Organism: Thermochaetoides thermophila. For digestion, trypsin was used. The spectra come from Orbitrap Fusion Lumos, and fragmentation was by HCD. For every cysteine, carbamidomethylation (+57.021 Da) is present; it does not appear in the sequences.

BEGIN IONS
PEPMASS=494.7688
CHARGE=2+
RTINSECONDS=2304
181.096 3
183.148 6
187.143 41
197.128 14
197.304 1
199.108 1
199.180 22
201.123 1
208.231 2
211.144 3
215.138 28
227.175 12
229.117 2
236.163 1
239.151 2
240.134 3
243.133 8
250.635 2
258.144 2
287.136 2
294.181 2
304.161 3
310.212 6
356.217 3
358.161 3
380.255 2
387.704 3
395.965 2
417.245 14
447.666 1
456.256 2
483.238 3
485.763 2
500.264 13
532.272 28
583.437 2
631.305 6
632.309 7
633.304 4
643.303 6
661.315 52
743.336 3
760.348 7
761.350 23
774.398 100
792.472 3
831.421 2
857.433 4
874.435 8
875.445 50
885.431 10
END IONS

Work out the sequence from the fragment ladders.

The neutral mass is 987.523 Da for the 2+ precursor at m/z 494.7688.

We read the y series from the C-terminus, starting from water plus a proton (19.018):
y2 304.161: +285.143 = possibly E + R, or V + W
y3 417.245: +113.084 = L/I
y4 532.272: +115.027 = D
y5 661.315: +129.043 = E
y6 774.398: +113.083 = L/I
y7 875.445: +101.047 = T
From the end of the y ladder to the whole peptide (MH+): 113.09 = L/I

Together the steps give LTLEDL<285.143>, with each open stretch written as its mass. L = Leu or Ile.

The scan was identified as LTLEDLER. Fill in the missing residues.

The gap of 285.143 is ER, calculated 285.144.
The peptide's calculated mass is 987.524 Da.

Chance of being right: 0.99
Ion assignments: 774.398 (y6), 661.315 (y5), 875.445 (y7), 187.143 (a2), 215.138 (b2), 532.272 (y4), 197.128 (b2-H2O), 417.245 (y3), 243.133 (internal-LE), 310.212 (b3-H2O), 643.303 (y5-H2O), 857.433 (y7-H2O), 387.704 (y6++), 304.161 (y2), 358.161 (internal-LED), 287.136 (y2-NH3), 229.117 (internal-DL), 485.763 (prec-H2O++), 201.123 (internal-DL-CO)
Likely co-fragmented peptide: ILEMPPMR (2+, m/z 493.76): 227.175 (b2), 356.217 (b3), 500.264 (y4), 631.305 (y5), 760.348 (y6)